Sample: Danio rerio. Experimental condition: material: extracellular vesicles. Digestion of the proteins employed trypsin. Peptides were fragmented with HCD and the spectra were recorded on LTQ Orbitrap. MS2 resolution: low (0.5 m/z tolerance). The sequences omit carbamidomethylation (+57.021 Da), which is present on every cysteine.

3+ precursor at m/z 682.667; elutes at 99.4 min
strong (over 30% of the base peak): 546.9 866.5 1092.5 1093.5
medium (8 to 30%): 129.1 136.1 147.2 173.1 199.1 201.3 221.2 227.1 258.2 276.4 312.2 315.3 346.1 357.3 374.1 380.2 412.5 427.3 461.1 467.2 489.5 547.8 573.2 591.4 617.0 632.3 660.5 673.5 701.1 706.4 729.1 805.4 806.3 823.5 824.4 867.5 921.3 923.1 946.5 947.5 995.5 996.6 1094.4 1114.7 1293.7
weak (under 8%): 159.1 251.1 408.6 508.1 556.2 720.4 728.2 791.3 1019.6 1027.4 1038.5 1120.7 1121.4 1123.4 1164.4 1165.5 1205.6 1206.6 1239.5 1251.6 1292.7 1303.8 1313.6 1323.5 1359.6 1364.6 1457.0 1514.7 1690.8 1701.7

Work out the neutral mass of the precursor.
2044.979 Da. Working: subtract the proton mass 1.00728 from the m/z, then multiply by 3.

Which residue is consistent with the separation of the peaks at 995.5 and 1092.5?
Subtraction gives 97.0, which matches the residue mass of proline (P) (97.1).

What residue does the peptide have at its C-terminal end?
K (lysine).

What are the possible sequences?
QEVSFYSIPEFEEWKK (0.99)

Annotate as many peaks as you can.
  129.1 y1-H2O
  136.1 immonium Y
  147.2 y1
  159.1 immonium W
  258.2 b2 or y2-NH3
  357.3 b3
  427.3 b4-NH3
  461.1 y3
  546.9 y8++
  573.2 b5-H2O or y4-NH3
  591.4 b5
  729.1 b12++
  823.5 b7-H2O
  824.4 b7-H2O isotope
  866.5 y6
  867.5 y6 isotope
  995.5 y7
  1092.5 y8
  1205.6 y9
  1292.7 y10
  1457.0 b12

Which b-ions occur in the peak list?
b3, b5 and b12.